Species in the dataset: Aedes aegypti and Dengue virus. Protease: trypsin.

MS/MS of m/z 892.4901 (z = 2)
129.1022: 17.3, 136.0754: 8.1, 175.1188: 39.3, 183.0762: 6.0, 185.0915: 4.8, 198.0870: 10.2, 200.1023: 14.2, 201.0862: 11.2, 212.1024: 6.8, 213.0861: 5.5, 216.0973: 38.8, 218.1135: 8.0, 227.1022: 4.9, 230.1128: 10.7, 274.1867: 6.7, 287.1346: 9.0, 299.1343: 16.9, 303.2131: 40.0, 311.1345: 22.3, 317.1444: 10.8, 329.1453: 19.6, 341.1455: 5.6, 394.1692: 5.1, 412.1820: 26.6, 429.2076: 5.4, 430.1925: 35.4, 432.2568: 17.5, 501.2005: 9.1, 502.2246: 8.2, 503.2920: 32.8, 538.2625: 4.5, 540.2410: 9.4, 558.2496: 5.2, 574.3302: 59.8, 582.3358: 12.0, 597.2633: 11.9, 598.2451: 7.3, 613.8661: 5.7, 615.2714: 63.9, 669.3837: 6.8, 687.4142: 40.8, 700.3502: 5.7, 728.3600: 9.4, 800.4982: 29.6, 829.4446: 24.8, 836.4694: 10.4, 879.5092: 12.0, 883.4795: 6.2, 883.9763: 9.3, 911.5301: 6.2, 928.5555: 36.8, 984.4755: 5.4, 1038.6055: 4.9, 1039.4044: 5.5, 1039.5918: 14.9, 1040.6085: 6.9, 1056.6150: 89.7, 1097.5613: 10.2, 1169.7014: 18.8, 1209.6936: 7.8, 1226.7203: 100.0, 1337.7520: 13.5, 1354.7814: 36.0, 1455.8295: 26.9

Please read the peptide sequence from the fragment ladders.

At charge 2+, a precursor m/z of 892.4901 gives a neutral mass of 1782.966 Da.

The y series is read from the C-terminus and starts from water plus a proton (19.018):
y1 175.1188: +156.1010 = R
y2 303.2131: +128.0943 = K
y3 432.2568: +129.0437 = E
y4 503.2920: +71.0352 = A
y5 574.3302: +71.0382 = A
y6 687.4142: +113.0840 = L/I
y7 800.4982: +113.0840 = L/I
y8 928.5555: +128.0573 = Q
y9 1056.6150: +128.0595 = Q
y10 1169.7014: +113.0864 = L/I
y11 1226.7203: +57.0189 = G
y12 1354.7814: +128.0611 = Q
y13 1455.8295: +101.0481 = T
The last y ion falls 328.14 short of MH+, which corresponds to a gap that this step does not resolve

b series, N-terminal residue first, counted from a proton (1.007):
b2 201.0862: +200.0789 = possibly A + E
b3 329.1453: +128.0591 = Q
b4 430.1925: +101.0472 = T
b5 558.2496: +128.0571 = Q
b6 615.2714: +57.0218 = G
b7 728.3600: +113.0886 = L/I
b9 984.4755: +256.1155 = maybe Q + Q
b10 1097.5613: +113.0858 = L/I

Putting the steps together: [200.0789 Da]QTQGLQQLLAAEKR. This is not a full sequence. Mass does not tell L from I, so L stands for either.

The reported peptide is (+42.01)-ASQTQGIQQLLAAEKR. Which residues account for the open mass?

200.0789 Da is (+42.01)-AS, whose residues add up to 200.080.
Its calculated mass is 1782.959 Da, and the precursor gives 1782.966.

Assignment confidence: 0.99
Matched peaks: y1 at 175.12, b2-H2O at 183.08, int. SQ-H2O at 198.09, b2 at 201.09, int. QT-H2O at 212.10, int. SQ at 216.10, int. QT at 230.11, int. TQG at 287.13, int. SQT-H2O at 299.13, y2 at 303.21, b3-H2O at 311.13, int. SQT at 317.14, b3 at 329.15, b4-H2O at 412.18, b4 at 430.19, y3 at 432.26, y4 at 503.29, b5-H2O at 540.24, b5 at 558.25, y5 at 574.33, b6-H2O at 597.26, b6-NH3 at 598.25, y11++ at 613.87, b6 at 615.27, y12-NH3++ at 669.38, y6 at 687.41, b7 at 728.36, y7 at 800.50, prec-H2O++ at 883.48, prec-NH3++ at 883.98, y8-NH3 at 911.53, y8 at 928.56, b9 at 984.48, y9-H2O at 1038.61, y9-NH3 at 1039.59, y9 at 1056.62, b10 at 1097.56, y10 at 1169.70, y11-NH3 at 1209.69, y11 at 1226.72, y12-NH3 at 1337.75, y12 at 1354.78, y13 at 1455.83